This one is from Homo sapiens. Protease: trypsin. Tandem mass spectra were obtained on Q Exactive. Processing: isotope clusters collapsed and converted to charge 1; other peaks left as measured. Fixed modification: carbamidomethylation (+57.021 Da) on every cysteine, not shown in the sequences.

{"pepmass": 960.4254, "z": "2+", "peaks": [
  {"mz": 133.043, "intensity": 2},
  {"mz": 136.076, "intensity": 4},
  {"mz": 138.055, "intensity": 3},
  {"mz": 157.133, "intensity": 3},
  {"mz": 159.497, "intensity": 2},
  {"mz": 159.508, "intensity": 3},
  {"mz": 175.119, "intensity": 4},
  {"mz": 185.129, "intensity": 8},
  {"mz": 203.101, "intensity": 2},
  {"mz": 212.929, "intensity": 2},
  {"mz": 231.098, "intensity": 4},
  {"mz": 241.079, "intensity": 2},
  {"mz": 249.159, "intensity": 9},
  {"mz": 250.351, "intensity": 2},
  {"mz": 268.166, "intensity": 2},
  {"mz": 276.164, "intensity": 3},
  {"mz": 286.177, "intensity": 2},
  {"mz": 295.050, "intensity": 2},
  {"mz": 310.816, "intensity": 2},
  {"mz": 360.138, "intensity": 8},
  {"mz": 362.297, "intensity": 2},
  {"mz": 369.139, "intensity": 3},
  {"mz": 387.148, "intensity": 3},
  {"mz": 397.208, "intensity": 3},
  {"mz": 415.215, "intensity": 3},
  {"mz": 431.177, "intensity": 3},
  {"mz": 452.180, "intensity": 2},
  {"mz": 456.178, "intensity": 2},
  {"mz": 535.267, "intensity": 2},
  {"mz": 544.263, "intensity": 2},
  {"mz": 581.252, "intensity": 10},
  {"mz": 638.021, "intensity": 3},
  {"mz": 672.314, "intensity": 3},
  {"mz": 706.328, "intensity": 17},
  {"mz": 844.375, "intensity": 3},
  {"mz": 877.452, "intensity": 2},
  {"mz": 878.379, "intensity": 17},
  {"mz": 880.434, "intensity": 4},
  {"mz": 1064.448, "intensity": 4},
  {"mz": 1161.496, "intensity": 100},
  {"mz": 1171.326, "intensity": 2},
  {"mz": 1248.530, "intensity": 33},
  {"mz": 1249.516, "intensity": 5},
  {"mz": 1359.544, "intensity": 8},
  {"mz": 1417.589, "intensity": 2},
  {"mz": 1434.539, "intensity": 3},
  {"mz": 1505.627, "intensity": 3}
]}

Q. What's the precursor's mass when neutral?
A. The expression (m/z − 1.00728) × 2 evaluates to 1918.836 Da.

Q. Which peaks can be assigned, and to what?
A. 175.119 -> y1, 276.164 -> y2, 535.267 -> y4, 706.328 -> y6, 878.379 -> y8, 1064.448 -> y10, 1161.496 -> y11, 581.252 -> y11 2+, 1248.530 -> y12, 1505.627 -> y14, 185.129 -> b2, 286.177 -> b3, 415.215 -> b4, 544.263 -> b5, 672.314 -> b6, 1359.544 -> y13-NH3, 268.166 -> b3-H2O, 397.208 -> b4-H2O, 157.133 -> a2, 203.101 -> internal-TE-CO, 231.098 -> internal-TE, 360.138 -> internal-TEE, 369.139 -> internal-EEQ-H2O, 387.148 -> internal-EEQ, 431.177 -> internal-ATEE, 133.043 -> immonium C(cam)

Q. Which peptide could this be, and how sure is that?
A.
1. LATEEQSPGEGDGNCVTR: high, 99%

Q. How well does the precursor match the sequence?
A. Calculated m/z: 960.4236; error: +1.9 ppm.